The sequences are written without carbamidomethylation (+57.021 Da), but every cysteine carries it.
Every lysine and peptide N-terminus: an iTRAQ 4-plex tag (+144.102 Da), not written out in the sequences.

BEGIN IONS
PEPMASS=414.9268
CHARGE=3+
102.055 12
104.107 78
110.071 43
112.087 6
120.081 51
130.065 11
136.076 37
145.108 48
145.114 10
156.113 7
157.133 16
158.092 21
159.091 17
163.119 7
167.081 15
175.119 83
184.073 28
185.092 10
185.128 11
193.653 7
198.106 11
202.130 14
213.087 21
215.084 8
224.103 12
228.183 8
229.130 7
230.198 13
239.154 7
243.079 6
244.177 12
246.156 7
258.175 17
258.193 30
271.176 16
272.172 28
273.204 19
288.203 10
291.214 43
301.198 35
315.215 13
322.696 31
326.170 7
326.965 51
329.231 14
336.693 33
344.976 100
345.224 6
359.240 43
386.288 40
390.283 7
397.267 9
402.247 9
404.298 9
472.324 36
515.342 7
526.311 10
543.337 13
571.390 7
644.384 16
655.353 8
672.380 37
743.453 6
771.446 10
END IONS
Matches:
1. RLEEVLAIR (98%)
Molecular formula: C52[13C]3H99N16[15N]O15 | Calculated monoisotopic mass: 1241.7578 Da | Precursor error: +0.7 ppm | Explained intensity: 34% | Bond coverage: 6 of 8 | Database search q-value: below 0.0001 | Source protein: Cytoplasmic dynein 2 heavy chain 1 (Dync2h1, Q45VK7) | Organism: Mus musculus | Observed mass: 1241.759 Da | Order taken from the database: R1-E3
Peak annotations: Imm-E 102.055, Imm-R-NH3 112.087, whole tag 145.108, y1-NH3 158.092, y1 175.119, y2-NH3 271.176, b3(2+) 272.172, y2 288.203, b4(2+) 336.693, y3 359.240, b2-NH3 397.267, y4 472.324, a3 515.342, b3-NH3 526.311, b3 543.337, y5 571.390, a4 644.384, b4-NH3 655.353, b4 672.380, a5 743.453, b5 771.446

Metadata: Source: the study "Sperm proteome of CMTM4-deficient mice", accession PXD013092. The sample was sourced from Mus musculus. Experimental condition: material: sperm; itraq mix: Cmtm4 knockout and wild type. Proteins were subjected to digestion with trypsin. Instrument of acquisition: Q Exactive.